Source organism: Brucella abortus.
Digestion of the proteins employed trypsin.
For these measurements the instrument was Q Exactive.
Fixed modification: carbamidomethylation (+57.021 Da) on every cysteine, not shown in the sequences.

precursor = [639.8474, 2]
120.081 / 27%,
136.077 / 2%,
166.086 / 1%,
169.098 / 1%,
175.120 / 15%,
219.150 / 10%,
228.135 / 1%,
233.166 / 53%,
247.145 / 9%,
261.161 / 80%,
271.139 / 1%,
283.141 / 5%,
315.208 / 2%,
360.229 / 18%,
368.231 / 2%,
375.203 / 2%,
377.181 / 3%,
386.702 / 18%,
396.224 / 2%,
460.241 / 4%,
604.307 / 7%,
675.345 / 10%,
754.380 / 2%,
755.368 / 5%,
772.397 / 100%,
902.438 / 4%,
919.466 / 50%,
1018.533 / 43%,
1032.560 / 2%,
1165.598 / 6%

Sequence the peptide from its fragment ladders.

The precursor, m/z 639.8474 with charge state 2+, has neutral mass 1277.680 Da.

y series from the C-terminal end, starting value H2O + H+ (19.018):
y1 175.120: +156.102 = R
y3 377.181: +202.061 = a mass that would fit A + M, or D + S
y5 604.307: +227.126 = a mass that would fit A + R, or L/I + N, or Q + V
y6 675.345: +71.038 = A
y7 772.397: +97.052 = P
y8 919.466: +147.069 = F
y9 1018.533: +99.067 = V
y10 1165.598: +147.065 = F
MH+ exceeds the last y ion by 113.09, corresponding to L/I

The b series goes from the N-terminus, and its starting value is a proton (1.007):
b2 261.161: +260.154 = a mass that would fit F + L/I
b3 360.229: +99.068 = V

These singly charged ions give only part of the sequence: LFVFPA[227.126][202.061]R. Each L may be isoleucine.

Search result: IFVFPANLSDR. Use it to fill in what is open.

227.126 Da is NL, whose residues add up to 227.127.
202.061 Da is SD, whose residues add up to 202.059.
The peptide's calculated mass is 1277.677 Da.

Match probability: 0.99
Peak identities: 175.120 [y1], 377.181 [y3], 604.307 [y5], 675.345 [y6], 772.397 [y7], 386.702 [y7^2], 919.466 [y8], 460.241 [y8^2], 1018.533 [y9], 1165.598 [y10], 261.161 [b2], 360.229 [b3], 754.380 [y7-18], 755.368 [y7-17], 902.438 [y8-17], 233.166 [a2], 169.098 [internal-PA], 219.150 [internal-FV-28], 228.135 [internal-NL], 247.145 [internal-FV], 283.141 [internal-PAN], 396.224 [internal-PANL], 120.081 [imm(F)]